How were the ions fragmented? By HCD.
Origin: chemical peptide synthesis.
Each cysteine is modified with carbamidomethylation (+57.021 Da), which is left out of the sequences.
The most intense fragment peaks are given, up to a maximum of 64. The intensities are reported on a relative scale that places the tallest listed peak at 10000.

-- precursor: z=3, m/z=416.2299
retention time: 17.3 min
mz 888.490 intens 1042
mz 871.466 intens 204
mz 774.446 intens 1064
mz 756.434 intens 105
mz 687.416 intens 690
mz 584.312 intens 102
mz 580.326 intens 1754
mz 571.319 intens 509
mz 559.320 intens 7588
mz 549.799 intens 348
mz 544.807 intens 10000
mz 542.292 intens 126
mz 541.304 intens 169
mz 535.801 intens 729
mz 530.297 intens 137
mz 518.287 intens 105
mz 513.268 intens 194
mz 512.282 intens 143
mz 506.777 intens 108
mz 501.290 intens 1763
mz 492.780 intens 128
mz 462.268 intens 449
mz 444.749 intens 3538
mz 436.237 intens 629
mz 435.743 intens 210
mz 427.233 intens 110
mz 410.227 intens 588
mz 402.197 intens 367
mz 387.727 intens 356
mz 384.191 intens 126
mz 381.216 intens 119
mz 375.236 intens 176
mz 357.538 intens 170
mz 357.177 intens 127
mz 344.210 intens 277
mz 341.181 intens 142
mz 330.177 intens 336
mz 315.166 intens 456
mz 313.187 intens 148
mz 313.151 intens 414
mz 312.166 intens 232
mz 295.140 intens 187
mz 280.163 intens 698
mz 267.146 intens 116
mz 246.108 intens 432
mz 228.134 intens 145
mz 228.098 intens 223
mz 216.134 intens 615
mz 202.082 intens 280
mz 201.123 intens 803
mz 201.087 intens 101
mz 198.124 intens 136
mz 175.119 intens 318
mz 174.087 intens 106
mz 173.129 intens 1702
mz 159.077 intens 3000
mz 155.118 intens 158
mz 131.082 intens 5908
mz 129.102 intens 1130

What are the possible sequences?
SASLNSKPSSLR
P(correct): 99%

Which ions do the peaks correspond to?
544.81 [y10 2+], 559.32 [y5], 131.08 [a2], 444.75 [y8 2+], 159.08 [b2], 501.29 [y9 2+], 580.33 [y11 2+], 173.13 [internal SL-CO], 774.45 [y7], 888.49 [y8], 201.12 [internal SL], 535.80 [y10-H2O 2+], 280.16 [y5 2+], 687.42 [y6], 436.24 [y8-NH3 2+], 216.13 [internal SK], 410.23 [prec-H2O 3+], 571.32 [y11-H2O 2+], 315.17 [internal SLN], 462.27 [y4], 246.11 [b3], 402.20 [internal SLNS], 387.73 [y7 2+], 330.18 [internal NSK], 175.12 [y1], 202.08 [internal NS], 344.21 [y6 2+], 312.17 [internal NSK-H2O], 228.10 [b3-H2O], 435.74 [y8-H2O 2+], 871.47 [y8-NH3], 375.24 [y3], 541.30 [y5-H2O], 313.19 [internal SKP], 228.13 [internal LN], 341.18 [b4-H2O], 198.12 [internal SK-H2O], 492.78 [y9-NH3 2+], 542.29 [y5-NH3], 427.23 [internal NSKP], 174.09 [internal NS-CO], 756.43 [y7-H2O]

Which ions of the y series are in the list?
y1, y3, y4, y5, y6, y7, y8, y9, y10 and y11.

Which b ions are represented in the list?
b2 and b3.

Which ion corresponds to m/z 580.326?
Identity of m/z 580.326: y11 2+ - the last 11 residues (ASLNSKPSSLR), charge 2+.